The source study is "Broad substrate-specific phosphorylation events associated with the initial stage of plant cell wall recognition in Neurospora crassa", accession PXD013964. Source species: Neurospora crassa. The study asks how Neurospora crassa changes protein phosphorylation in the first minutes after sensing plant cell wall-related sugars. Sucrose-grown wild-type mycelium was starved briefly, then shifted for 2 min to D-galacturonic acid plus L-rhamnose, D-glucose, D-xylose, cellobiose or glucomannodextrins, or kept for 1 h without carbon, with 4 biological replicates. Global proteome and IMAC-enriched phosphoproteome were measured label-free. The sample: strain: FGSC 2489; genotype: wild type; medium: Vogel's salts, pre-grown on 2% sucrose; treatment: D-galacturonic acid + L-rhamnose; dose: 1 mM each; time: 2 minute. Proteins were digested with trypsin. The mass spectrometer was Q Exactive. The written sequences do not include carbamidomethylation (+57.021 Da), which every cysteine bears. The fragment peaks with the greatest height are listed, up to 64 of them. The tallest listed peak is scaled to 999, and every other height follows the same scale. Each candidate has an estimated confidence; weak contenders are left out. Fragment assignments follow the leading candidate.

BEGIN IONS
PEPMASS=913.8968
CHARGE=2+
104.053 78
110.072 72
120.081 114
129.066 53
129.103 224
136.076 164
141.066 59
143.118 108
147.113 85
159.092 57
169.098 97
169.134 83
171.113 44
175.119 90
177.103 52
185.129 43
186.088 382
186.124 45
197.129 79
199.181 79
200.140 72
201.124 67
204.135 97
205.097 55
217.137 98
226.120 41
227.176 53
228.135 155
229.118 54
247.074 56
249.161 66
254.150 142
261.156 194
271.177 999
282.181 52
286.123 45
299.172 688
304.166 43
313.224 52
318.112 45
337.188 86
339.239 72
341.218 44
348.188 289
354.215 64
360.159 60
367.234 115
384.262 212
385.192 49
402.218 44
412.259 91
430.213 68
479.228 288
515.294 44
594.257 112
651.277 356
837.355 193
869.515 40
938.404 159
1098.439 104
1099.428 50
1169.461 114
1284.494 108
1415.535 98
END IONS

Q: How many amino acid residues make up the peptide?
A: The peptide is 18 residues long.

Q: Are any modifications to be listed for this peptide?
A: No reportable modification.

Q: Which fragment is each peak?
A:
y1 +K 147.113
y2 +G 204.135
y3 +G 261.156
y4 +S 348.188
y5 +M 479.228
y6 +D 594.257
y7 +G 651.277
y8 +W 837.355
y9 +T 938.404
y10 +C 1098.439
y11 +A 1169.461
y12 +D 1284.494
y13 +M 1415.535
b2 +AG 129.066
b3 +G 186.088
b4 +L 299.172
b5 +I 412.259
y1-18 129.103
y2-18 186.124
a4 271.177
a5 384.262
internal GL-28 143.118
internal GL 171.113
internal LI-28 199.181
internal LI 227.176
internal GGL 228.135
internal MD 247.074
internal MDA 318.112
internal GGLI 341.218
internal IMD 360.159
M immonium 104.053
W immonium 159.092

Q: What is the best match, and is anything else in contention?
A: AGGLIMDACTWGDMSGGK
Estimated confidence: near certain

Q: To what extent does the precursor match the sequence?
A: The calculated m/z comes out at 913.8971, for an error of -0.4 ppm.